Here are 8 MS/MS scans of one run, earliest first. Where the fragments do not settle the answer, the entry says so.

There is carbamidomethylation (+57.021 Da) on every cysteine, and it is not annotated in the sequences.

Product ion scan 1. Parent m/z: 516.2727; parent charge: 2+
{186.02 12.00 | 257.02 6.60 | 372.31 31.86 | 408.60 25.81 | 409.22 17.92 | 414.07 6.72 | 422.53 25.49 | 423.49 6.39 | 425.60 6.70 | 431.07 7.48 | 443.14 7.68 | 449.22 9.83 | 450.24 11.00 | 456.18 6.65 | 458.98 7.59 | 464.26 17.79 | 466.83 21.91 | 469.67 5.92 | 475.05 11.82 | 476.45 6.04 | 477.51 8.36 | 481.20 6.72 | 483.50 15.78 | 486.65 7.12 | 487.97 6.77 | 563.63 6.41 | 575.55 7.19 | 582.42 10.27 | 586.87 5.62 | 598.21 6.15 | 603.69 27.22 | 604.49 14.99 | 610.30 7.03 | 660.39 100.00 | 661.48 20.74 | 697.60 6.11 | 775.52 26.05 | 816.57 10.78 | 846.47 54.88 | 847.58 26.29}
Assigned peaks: y4 (450.24), y6 (660.39), y7 (775.52), y8 (846.47), y9(2+) (487.97), b2 (186.02), b3 (257.02), b4 (372.31), b6 (582.42), y6+i (661.48), y8+i (847.58)
Sequence: GKADPLSSEK (99%)

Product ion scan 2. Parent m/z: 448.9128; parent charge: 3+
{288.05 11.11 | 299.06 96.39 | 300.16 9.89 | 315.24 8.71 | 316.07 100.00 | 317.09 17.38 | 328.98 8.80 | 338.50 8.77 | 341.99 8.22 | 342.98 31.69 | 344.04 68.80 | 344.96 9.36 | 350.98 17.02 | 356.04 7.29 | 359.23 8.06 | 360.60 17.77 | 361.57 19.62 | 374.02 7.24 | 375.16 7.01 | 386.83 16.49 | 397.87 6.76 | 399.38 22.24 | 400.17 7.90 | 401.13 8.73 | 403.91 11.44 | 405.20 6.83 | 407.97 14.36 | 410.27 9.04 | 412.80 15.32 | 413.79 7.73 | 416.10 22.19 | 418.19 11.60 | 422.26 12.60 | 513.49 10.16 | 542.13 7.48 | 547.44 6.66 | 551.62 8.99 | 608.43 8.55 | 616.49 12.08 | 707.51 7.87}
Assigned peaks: y2 (288.05), y3 (416.10), y8(2+) (422.26), b4 (344.04), b8(2+) (316.07), b9(2+) (350.98), b10(2+) (407.97), b7-17 (542.13)
Sequence: AGKSSAGAAIDQLR (70%)

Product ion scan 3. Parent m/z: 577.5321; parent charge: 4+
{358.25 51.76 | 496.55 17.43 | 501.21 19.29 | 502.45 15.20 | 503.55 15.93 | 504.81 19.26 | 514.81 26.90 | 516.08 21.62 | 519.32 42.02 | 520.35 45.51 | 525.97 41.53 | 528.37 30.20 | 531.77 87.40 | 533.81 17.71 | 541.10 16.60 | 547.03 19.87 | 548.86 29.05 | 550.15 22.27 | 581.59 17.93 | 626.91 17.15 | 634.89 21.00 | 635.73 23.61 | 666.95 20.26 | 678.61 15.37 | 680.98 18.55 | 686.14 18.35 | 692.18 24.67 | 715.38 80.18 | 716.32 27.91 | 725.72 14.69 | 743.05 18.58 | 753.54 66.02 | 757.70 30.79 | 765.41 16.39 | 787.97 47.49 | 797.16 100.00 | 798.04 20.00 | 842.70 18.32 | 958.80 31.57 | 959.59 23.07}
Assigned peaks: y6 (715.38), y6(2+) (358.25), y13(3+) (516.08), b8(2+) (496.55), b12(2+) (753.54), b13(2+) (797.16), b13(3+) (531.77), b13-18(2+) (787.97), b4-18 or y4-18 (501.21), y4 or b4 (519.32), y6+i (716.32)
Sequence: FLEEKDKTQEQESPVQEDK (90%)

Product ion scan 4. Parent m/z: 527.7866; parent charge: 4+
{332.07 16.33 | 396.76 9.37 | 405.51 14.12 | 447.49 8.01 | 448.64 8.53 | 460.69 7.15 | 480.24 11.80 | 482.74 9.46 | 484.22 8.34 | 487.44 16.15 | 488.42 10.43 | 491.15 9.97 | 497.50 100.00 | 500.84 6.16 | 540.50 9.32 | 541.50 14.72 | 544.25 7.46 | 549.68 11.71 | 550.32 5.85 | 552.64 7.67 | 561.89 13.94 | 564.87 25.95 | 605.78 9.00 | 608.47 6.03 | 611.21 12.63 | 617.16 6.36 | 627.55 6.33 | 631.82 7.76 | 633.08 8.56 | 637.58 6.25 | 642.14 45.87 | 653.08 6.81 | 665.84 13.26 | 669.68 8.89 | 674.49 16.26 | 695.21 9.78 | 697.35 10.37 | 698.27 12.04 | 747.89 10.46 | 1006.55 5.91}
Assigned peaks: y6 (698.27), y9(2+) (497.50), y9(3+) (332.07), y10(2+) (561.89), y11(2+) (642.14), y17(3+) (665.84), b4 (484.22), y11-18(2+) (633.08)
Sequence: IKELNNNCEPVVTQPKPK (90%)

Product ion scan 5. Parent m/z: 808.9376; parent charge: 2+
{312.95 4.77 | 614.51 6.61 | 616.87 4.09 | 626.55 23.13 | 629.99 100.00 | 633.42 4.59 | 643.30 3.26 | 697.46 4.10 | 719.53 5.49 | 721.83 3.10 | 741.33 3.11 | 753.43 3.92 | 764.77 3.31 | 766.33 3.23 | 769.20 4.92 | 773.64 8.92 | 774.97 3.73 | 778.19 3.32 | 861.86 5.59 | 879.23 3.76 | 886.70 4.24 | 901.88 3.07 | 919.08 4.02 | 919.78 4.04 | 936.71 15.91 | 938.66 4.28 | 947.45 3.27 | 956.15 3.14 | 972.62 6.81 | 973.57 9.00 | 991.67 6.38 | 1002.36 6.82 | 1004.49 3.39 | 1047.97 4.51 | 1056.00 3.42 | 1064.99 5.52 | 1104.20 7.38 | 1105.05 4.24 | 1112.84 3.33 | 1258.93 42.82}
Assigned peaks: y6 (626.55), y7 (697.46), y10 (936.71), y14 (1258.93), y14(2+) (629.99), y17(2+) (773.64), b12 (991.67), y10-17 (919.78), b12-18 (973.57)
Sequence: ATSVPGPAPAAAPPEVGK (90%)

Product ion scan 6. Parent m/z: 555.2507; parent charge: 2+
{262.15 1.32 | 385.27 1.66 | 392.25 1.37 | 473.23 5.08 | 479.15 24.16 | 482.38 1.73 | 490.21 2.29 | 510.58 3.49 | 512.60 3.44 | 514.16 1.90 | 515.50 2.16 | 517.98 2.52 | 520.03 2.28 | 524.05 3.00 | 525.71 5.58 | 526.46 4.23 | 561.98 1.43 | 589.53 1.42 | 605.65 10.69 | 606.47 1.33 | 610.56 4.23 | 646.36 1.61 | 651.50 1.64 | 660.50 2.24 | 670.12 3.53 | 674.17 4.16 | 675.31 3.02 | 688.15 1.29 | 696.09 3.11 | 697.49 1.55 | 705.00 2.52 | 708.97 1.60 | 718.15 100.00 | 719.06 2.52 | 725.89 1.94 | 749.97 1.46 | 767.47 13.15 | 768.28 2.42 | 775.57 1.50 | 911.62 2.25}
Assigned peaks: b5 (490.21), b7 (718.15), b7+i (719.06)
Sequence: SSVSEDLGCR (40%)

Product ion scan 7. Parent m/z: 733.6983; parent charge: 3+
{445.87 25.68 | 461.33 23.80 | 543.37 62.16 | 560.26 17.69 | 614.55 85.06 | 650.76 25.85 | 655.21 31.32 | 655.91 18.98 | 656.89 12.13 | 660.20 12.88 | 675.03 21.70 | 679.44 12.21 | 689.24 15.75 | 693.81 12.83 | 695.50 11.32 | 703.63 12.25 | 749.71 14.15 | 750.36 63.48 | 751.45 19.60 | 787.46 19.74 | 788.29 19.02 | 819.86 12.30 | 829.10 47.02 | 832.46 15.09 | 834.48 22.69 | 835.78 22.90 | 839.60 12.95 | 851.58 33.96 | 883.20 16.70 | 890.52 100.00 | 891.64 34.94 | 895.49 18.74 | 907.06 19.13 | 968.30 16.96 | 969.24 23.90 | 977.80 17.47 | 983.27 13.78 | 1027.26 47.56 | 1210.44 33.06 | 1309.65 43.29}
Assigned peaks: y5 (543.37), y6 (614.55), y8 (890.52), y8(2+) (445.87), y12(2+) (675.03), b6 (750.36), b7 (851.58), b10 (1210.44), b11 (1309.65), b11(2+) (655.21), b14(2+) (829.10), b17(2+) (977.80), b18(2+) (1027.26), b14-18(2+) (819.86), b6+i (751.45), y8+i (891.64)
Sequence: FVCMLVTEDDVFEAPTVVK (90%)

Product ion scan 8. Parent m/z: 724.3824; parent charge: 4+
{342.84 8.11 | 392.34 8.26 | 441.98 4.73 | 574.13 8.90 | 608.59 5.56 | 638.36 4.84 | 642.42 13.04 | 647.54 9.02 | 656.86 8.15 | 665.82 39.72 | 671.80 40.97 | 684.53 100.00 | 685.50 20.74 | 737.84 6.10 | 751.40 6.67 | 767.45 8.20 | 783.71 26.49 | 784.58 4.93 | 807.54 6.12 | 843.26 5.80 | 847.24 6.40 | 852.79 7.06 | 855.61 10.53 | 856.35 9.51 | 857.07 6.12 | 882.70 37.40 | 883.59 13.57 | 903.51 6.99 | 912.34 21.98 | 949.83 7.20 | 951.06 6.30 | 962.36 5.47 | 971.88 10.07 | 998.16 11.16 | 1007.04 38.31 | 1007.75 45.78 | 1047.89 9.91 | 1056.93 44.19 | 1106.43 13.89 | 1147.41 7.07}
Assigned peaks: y6 (684.53), y6(2+) (342.84), y7 (783.71), y7(2+) (392.34), y8 (882.70), y8(2+) (441.98), y16(2+) (855.61), y17(2+) (912.34), y17(3+) (608.59), b16(2+) (852.79), b18(2+) (971.88), b19(2+) (1007.04), b20(2+) (1056.93), b21(2+) (1106.43), b19-18(2+) (998.16), b20-18(2+) (1047.89), y6+i (685.50), y7+i (784.58), y8+i (883.59)
Sequence: FYALCGFGGVLSCGLTHTAVVPLDLVK (60%)

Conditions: Material from Bos taurus was analysed. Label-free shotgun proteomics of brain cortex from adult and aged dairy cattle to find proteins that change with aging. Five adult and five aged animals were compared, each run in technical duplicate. The sample: material: brain cortex; health: healthy; treatment: aged (16-24 years). The proteins had been digested by trypsin. Mass spectrometer LTQ Orbitrap, fragmentation CID. Fragment tolerance: 0.5 m/z.